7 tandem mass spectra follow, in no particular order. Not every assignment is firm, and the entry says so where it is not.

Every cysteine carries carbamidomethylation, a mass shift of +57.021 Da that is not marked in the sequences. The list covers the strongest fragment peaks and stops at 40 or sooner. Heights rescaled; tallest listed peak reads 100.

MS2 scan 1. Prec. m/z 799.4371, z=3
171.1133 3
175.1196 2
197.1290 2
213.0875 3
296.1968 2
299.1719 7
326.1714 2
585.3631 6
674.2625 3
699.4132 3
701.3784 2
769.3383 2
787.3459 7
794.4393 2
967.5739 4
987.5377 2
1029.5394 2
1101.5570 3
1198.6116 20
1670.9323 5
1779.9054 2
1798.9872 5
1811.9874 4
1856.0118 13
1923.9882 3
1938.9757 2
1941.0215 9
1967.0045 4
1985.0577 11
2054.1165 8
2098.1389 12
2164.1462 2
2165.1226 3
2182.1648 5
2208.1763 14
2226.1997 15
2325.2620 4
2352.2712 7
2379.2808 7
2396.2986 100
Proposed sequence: unidentified

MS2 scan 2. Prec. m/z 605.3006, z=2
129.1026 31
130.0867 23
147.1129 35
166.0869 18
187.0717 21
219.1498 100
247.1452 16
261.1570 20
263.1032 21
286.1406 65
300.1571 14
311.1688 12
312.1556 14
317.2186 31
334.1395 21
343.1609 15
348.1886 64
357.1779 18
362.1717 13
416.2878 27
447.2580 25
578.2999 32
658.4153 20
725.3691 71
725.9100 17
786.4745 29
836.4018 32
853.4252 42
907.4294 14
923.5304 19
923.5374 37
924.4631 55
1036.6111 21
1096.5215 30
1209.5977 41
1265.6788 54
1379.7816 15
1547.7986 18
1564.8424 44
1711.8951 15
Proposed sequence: GDLAQFMVSNK
Match confidence: 99%
Explained intensity: 48% | Bonds covered: 8 of 10 | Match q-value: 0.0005 | Protein match: Pyruvate carboxylase (SMACR_05967, A0A8S8ZUM7) | Location: 885-895 | Specificity: one end was not made by the enzyme | Order not shown by the fragments: G1-L3
Assigned peaks: y1-H2O (129.1026), y1-NH3 (130.0867), y1 (147.1129), y2 (261.1570), b3 (286.1406), int DLA (300.1571), y3 (348.1886), b4 (357.1779), y4 (447.2580), y5 (578.2999), y6 (725.3691), y7-NH3 (836.4018), y7 (853.4252), y8-NH3 (907.4294), y8 (924.4631), precursor (1209.5977)

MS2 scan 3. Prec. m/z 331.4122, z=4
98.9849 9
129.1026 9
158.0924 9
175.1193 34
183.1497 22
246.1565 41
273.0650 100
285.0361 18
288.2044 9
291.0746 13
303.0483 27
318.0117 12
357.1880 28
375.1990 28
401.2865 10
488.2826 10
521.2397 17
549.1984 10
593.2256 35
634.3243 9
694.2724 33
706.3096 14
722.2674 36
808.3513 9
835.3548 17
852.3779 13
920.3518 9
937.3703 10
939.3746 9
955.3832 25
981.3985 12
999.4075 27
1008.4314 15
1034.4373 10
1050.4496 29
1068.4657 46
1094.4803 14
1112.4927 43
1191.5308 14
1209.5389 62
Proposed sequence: LPLTQDEIEAR with a calcium ion in place of two protons (+37.947 Da); the site is not settled
Match confidence: 90%
Protein match: Uncharacterized protein (SMACR_01282, A0A8S8ZXI4) | Location: 372-382
Assigned peaks: y1-NH3 (158.0924), y1 (175.1193), a2 (183.1497), y2 (246.1565), y3-H2O (357.1880), y3 (375.1990), y4 (488.2826), int PLTQDE(ca) (722.2674), b7 (835.3548), y8-H2O (981.3985), y8 (999.4075), y9-H2O (1094.4803), y9 (1112.4927), y10-H2O (1191.5308), y10 (1209.5389)

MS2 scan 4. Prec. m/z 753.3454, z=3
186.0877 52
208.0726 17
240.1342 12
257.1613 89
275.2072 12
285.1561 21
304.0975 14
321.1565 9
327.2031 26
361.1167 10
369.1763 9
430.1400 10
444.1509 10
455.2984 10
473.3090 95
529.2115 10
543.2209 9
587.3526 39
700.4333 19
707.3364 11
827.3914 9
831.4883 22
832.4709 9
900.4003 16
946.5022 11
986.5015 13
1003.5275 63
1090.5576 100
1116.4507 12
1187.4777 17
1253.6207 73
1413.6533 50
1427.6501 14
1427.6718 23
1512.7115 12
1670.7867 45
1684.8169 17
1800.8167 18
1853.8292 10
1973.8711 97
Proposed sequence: AGGVCE(me)GTVCYSGDMLNPTKK
Match confidence: 85%
Explained intensity: 78% | Bonds covered: 13 of 20 | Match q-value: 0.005 | Protein match: Pyruvate carboxylase (SMACR_05967, A0A8S8ZUM7) | Location: 669-689 | Order not shown by the fragments: A1-G3, C5-E6, G7-T8, D14-M15, P18-T19
Assigned peaks: b3 (186.0877), a4 (257.1613), y2 (275.2072), b4 (285.1561), int CE(me) (304.0975), int PTK (327.2031), int CE(me)G (361.1167), y4-H2O (455.2984), y4 (473.3090), y5 (587.3526), y6 (700.4333), y12++ (707.3364), y15-NH3++ (827.3914), y8 (946.5022), y9-NH3 (986.5015), y9 (1003.5275), y10 (1090.5576), y11 (1253.6207), y12 (1413.6533), y13 (1512.7115), y15 (1670.7867), y17 (1973.8711)

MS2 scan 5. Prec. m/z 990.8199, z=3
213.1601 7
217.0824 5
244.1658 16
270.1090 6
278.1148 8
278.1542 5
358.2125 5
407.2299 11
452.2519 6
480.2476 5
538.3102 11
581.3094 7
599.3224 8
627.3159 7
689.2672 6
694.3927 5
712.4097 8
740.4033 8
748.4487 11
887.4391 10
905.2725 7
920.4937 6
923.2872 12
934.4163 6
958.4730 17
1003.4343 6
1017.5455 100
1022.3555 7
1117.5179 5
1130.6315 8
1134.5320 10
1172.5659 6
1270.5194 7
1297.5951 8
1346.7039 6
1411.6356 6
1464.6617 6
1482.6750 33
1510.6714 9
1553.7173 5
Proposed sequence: VLSEDNFESLYNAAASEIPGS(fo)PIFIMK
Match confidence: 85%
Explained intensity: 63% | Bonds covered: 14 of 26 | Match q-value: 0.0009 | Protein match: Biotin carboxylase (SMACR_09567, A0A8S8ZG96) | Location: 257-283 | Order not shown by the fragments: V1-L2, S3-E8, S9-L10, S16-E17, G20-S21, P22-I23, F24-I25, M26-K27
Assigned peaks: b2 (213.1601), int SE (217.0824), int PGS(fo) (270.1090), int YN (278.1148), y2 (278.1542), int PIF (358.2125), int PGS(fo)PI (480.2476), y4 (538.3102), int PGS(fo)PIF (627.3159), y6 (748.4487), y8 (920.4937), b8 (934.4163), b9-H2O (1003.4343), y9 (1017.5455), y10 (1130.6315), b10 (1134.5320), b11 (1297.5951), y12 (1346.7039), b12 (1411.6356), b13-H2O (1464.6617), b13 (1482.6750), b14 (1553.7173)

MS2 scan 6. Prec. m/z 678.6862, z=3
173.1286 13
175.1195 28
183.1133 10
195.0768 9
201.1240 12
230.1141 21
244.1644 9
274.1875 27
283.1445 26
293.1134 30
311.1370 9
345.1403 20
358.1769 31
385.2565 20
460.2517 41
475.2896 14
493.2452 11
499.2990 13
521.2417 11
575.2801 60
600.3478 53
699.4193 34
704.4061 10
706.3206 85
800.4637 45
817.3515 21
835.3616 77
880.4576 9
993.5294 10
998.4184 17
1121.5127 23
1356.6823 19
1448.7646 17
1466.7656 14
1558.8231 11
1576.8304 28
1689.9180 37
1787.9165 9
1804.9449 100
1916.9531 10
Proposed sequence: TQDIQLVADDLTVTNPIR plus a sodium ion in place of a proton (+21.982 Da), site not determined
Match confidence: 90%
Protein match: Enolase (SMACR_00379, A0A8S8ZQ61) | Location: 314-331
Assigned peaks: int TV-CO (173.1286), y1 (175.1195), int TV-H2O (183.1133), int TV (201.1240), b2 (230.1141), b3 (345.1403), y3 (385.2565), y4 (499.2990), y5 (600.3478), y6 (699.4193), y7 (800.4637), b10 (1121.5127), y13 (1448.7646), y14-H2O (1558.8231), y14 (1576.8304), y15 (1689.9180), y16-NH3 (1787.9165), y16 (1804.9449)

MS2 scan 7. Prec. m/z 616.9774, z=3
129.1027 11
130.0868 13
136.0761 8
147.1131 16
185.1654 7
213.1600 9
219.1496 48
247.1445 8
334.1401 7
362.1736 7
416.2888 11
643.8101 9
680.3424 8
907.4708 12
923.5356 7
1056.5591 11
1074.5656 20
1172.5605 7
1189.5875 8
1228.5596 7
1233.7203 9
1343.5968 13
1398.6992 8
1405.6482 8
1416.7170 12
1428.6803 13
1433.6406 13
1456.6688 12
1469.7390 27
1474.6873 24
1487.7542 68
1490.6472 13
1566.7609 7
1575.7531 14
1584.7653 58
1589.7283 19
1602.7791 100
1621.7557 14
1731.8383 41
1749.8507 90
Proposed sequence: VFDALNDIHQLEVGIK, carrying a potassium ion in place of a proton (+37.956 Da) at an undetermined site
Match confidence: 90%
Protein match: Pyruvate carboxylase (SMACR_05967, A0A8S8ZUM7) | Location: 649-664
Assigned peaks: y1-H2O (129.1027), y1-NH3 (130.0868), y1 (147.1131), a2 (219.1496), b2 (247.1445), int FDA (334.1401), b3 (362.1736), y4 (416.2888), b11-H2O++ (643.8101), y8 (923.5356), y10-NH3 (1172.5605), y10 (1189.5875), y12-H2O (1398.6992), a12 (1405.6482), y12 (1416.7170), b12 (1433.6406), y13-H2O (1469.7390), y13 (1487.7542), y14-H2O (1584.7653), b14 (1589.7283), y14 (1602.7791), y15-H2O (1731.8383), y15 (1749.8507)

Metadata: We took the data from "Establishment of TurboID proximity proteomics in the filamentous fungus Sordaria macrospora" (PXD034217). Biological source: Sordaria macrospora. Mycelium ground in liquid nitrogen, lysed, SDS-denatured; biotinylated proteins enriched on Strep-Tactin Sepharose, short SDS-PAGE, in-gel trypsin digest, C18 StageTips; nanoLC C18 50 cm, Q Exactive HF, HCD, label-free quantification (MaxQuant). Digestion of the proteins employed trypsin. Acquisition instrument: Q Exactive HF. Fragment m/z values are singly charged equivalents where a charge could be assigned, and as recorded otherwise.